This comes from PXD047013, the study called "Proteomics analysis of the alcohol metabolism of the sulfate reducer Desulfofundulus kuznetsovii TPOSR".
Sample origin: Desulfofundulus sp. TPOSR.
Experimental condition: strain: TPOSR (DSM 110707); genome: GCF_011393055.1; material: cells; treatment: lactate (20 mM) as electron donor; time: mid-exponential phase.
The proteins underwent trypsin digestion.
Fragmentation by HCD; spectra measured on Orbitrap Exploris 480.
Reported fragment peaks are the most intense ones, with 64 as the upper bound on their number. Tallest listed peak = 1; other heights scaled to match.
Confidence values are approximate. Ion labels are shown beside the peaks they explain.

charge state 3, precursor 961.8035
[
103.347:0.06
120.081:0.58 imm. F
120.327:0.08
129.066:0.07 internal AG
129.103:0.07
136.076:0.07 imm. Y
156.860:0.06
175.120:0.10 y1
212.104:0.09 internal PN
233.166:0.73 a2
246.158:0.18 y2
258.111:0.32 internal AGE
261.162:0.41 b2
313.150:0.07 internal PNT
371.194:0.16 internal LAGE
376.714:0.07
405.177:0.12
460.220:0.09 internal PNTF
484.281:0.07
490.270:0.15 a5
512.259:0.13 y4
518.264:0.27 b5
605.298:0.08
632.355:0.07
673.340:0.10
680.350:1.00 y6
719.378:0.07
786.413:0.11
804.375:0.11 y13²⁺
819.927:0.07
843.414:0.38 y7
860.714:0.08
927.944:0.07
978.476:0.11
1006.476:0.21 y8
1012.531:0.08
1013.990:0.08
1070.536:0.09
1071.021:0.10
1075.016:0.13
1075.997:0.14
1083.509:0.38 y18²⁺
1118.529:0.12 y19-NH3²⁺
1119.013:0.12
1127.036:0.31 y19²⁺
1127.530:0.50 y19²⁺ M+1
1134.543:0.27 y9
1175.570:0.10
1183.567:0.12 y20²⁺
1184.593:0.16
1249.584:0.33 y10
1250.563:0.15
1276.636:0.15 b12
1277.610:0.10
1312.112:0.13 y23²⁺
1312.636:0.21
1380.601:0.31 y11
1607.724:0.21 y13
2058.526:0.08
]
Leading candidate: FLAGEISPNTFVNIMDQYYPAHEAR, firm
PTMs: none
Chemical formula: C131H191N33O39S
Calculated monoisotopic mass: 2882.3698 Da
Share of listed intensity explained: 74%
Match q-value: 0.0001
From protein: Putative pyruvate formate lyase activating enzyme (SAMN02745219_02347, A0A1M6IJB3)
Protein positions: 242-266
Residues whose order the peaks leave open: F1-L2, A3-E5, P8-V12, N13-I14, P20-A21, H22-E23